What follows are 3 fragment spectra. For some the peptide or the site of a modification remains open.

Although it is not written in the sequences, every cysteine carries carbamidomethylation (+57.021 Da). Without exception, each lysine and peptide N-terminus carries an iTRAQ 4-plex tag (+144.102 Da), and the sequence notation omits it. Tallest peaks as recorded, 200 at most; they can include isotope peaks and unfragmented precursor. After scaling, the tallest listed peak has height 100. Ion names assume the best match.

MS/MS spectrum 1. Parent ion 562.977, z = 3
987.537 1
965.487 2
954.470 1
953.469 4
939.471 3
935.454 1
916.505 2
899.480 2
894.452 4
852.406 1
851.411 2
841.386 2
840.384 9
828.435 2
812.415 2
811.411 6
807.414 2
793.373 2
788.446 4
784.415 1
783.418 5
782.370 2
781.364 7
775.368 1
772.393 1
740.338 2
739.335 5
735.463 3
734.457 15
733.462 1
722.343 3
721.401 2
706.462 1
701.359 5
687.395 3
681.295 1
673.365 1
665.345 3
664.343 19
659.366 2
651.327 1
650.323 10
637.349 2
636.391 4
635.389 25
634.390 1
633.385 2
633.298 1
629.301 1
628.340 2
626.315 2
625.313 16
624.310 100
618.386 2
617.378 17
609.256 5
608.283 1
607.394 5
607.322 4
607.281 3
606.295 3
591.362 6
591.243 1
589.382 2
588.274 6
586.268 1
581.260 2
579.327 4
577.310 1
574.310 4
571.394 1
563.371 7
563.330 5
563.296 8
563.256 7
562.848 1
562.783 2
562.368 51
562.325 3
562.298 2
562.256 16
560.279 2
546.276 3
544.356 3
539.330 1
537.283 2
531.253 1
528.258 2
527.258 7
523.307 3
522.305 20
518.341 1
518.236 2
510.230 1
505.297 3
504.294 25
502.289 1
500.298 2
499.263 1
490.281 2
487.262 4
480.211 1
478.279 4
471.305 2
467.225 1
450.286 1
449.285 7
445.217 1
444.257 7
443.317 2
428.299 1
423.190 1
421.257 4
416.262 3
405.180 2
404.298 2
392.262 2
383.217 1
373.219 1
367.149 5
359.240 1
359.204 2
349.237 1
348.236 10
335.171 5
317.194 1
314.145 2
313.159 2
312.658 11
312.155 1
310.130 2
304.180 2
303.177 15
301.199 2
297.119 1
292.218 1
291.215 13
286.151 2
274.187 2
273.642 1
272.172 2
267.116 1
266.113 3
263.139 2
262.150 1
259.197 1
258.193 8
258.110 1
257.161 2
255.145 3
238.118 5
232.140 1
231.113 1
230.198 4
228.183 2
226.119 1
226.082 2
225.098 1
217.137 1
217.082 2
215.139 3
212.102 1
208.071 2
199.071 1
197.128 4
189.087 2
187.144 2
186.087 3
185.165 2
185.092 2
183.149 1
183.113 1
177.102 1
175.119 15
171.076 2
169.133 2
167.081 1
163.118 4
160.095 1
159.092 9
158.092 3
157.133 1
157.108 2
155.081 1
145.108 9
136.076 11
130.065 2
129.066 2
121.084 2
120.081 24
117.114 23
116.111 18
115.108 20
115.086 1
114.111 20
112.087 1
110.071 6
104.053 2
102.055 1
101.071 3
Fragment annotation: 175.119 is y1 +R | 262.150 is y2 +S | 359.204 is y3 +P | 527.258 is y5 +D[Dehydrated]A | 624.310 is y6 +P | 312.658 is y6^2 | 739.335 is y7 +D | 840.384 is y8 +T | 953.469 is y9 +L | 258.193 is b1 +L | 421.257 is b2 +Y | 522.305 is b3 +T | 635.389 is b4 +L | 734.457 is b5 +V | 157.108 is y1-H2O | 158.092 is y1-NH3 | 510.230 is y5-NH3 | 606.295 is y6-H2O | 607.281 is y6-NH3 | 935.454 is y9-H2O | 574.310 is y11-H2O^2 | 504.294 is b3-H2O | 617.378 is b4-H2O | 230.198 is a1 | 607.394 is a4 | 706.462 is a5 | 167.081 is int. PS-H2O | 185.092 is int. PS | 187.144 is int. TL-CO | 189.087 is int. TD-CO | 197.128 is int. TL-H2O | 199.071 is int. TD-H2O | 215.139 is int. TL | 217.082 is int. TD | 266.113 is int. PD[Dehydrated]A | 112.087 is imm(R-NH3) | 136.076 is imm(Y) | 145.108 is tag ion | 114.111 is reporter | 115.108 is reporter | 116.111 is reporter | 117.114 is reporter | 259.197 is b1+i | 267.116 is int. PD[Dehydrated]A+i | 313.159 is y6^2+i | 505.297 is b3-H2O+i | 523.307 is b3+i | 528.258 is y5+i | 608.283 is y6-NH3+i | 618.386 is b4-H2O+i | 625.313 is y6+i | 626.315 is y6+2i | 636.391 is b4+i | 735.463 is b5+i | 740.338 is y7+i | 841.386 is y8+i | 954.470 is y9+i
What it could be:
#1 LYTLVLTDPD[Dehydrated]APSR	favoured, 80%
Neutral mass: 1685.909 Da

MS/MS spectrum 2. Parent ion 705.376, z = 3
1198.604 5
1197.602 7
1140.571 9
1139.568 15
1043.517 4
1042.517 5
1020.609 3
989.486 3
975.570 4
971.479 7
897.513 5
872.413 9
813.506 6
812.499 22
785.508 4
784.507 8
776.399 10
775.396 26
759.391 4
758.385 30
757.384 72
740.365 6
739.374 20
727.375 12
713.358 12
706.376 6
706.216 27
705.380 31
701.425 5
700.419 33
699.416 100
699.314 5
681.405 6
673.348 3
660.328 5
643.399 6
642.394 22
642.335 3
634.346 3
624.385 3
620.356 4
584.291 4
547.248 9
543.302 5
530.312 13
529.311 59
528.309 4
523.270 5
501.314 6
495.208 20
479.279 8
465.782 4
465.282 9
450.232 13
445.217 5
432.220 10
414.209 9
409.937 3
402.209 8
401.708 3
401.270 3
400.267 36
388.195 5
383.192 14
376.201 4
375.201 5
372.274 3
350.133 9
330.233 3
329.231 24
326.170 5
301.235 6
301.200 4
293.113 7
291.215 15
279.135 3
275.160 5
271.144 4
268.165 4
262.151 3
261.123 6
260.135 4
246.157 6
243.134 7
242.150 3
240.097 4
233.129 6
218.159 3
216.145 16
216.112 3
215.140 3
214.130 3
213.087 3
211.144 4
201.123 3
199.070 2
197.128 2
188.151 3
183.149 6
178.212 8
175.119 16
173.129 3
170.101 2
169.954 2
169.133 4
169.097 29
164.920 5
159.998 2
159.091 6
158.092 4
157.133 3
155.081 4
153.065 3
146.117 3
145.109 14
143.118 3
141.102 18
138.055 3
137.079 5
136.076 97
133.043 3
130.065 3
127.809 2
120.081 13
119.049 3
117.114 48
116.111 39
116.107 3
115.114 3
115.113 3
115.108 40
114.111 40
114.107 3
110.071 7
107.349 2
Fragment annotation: no ion series assigned
What it could be: not identified
Neutral mass: 2113.106 Da

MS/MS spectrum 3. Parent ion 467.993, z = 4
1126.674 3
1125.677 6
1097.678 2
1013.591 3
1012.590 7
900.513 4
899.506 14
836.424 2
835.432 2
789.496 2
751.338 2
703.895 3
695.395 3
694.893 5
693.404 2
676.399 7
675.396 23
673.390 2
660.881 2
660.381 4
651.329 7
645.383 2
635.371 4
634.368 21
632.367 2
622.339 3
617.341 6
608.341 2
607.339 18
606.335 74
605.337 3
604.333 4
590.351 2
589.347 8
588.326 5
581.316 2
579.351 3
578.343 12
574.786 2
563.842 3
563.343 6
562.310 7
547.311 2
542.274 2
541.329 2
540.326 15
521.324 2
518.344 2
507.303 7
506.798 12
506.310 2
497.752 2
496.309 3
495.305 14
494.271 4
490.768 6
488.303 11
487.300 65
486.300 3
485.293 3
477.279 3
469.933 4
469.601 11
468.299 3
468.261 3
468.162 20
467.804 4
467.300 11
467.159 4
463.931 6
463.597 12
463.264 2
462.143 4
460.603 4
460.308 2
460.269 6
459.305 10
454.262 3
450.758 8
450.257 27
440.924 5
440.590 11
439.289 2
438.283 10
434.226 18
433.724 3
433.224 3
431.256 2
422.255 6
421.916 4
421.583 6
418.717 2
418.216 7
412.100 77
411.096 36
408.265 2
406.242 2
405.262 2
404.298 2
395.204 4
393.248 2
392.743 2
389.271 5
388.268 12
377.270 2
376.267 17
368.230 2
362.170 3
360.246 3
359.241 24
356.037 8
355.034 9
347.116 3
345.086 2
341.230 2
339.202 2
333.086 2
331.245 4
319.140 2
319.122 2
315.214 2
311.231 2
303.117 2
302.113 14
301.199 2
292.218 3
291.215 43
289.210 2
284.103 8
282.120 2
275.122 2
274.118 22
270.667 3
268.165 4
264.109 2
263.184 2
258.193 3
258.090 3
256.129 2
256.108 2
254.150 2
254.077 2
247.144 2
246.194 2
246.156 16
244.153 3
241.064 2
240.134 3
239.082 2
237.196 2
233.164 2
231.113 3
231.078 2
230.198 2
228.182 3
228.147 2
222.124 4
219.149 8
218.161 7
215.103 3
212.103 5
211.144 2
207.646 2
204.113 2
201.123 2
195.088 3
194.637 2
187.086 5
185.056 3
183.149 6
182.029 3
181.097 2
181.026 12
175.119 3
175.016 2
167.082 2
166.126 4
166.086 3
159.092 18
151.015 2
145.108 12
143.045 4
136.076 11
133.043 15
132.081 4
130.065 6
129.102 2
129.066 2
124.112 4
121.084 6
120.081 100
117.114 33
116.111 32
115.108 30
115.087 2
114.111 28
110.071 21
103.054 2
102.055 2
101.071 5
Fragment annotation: 291.215 is y1 +K | 438.283 is y2 +F | 495.305 is y3 +G | 578.343 is y4 +T[Dehydrated] | 675.396 is y5 +P | 835.432 is y6 +C | 418.216 is y6^2 | 246.156 is b1 +T | 359.241 is b2 +I | 487.300 is b3 +Q | 634.368 is b4 +F | 341.230 is b2-H2O | 617.341 is b4-NH3 | 218.161 is a1 | 331.245 is a2 | 459.305 is a3 | 362.170 is int. FVD | 462.143 is int. DWC | 101.071 is imm(Q) | 120.081 is imm(F) | 133.043 is imm(C(cam)) | 159.092 is imm(W) | 145.108 is tag ion | 114.111 is reporter | 115.108 is reporter | 116.111 is reporter | 117.114 is reporter | 121.084 is imm(F)+i | 292.218 is y1+i | 360.246 is b2+i | 418.717 is y6^2+i | 439.289 is y2+i | 460.308 is a3+i | 488.303 is b3+i | 496.309 is y3+i | 579.351 is y4+i | 635.371 is b4+i | 676.399 is y5+i
What it could be:
#1 TIQFVDWCPT[Dehydrated]GFK	probable, 90%
Neutral mass: 1867.943 Da

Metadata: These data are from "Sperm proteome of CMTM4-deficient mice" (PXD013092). This one is from Mus musculus. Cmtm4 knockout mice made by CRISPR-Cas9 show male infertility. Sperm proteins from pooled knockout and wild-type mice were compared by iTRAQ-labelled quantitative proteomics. Experimental condition: material: sperm; itraq mix: Cmtm4 knockout and wild type. The digestion used trypsin. Spectra were acquired on Q Exactive.